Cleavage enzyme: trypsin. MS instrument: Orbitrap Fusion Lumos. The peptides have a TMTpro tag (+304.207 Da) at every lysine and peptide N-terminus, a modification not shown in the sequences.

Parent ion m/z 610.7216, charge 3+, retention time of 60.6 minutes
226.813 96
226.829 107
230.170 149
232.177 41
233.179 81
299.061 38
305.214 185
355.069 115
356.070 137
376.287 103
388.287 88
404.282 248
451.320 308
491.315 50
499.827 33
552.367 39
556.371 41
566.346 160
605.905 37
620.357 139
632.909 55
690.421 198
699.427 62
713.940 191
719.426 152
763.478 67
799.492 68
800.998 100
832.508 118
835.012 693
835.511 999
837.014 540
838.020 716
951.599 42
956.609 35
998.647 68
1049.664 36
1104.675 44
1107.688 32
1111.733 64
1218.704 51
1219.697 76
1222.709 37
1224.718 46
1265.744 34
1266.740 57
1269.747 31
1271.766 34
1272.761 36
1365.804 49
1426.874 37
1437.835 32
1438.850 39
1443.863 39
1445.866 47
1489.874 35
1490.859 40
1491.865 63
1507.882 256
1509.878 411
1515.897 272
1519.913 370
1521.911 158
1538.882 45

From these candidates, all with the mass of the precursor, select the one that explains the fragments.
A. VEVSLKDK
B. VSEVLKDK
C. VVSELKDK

VSEVLKDK, choice B. b and y ions matched in the spectrum: 13 for A, 16 for B and 13 for C.

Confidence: almost certain, 99%
Assigned peaks: 305.21 [intact tag]; 376.29 [a1]; 404.28 [b1]; 451.32 [y1]; 491.32 [b2]; 499.83 [y3++]; 556.37 [y4++]; 566.35 [y2]; 605.91 [y5++]; 620.36 [b3]; 632.91 [b6++]; 690.42 [b7++]; 713.94 [y7++]; 719.43 [b4]; 832.51 [b5]; 998.65 [y3]; 1111.73 [y4]; 1426.87 [y7]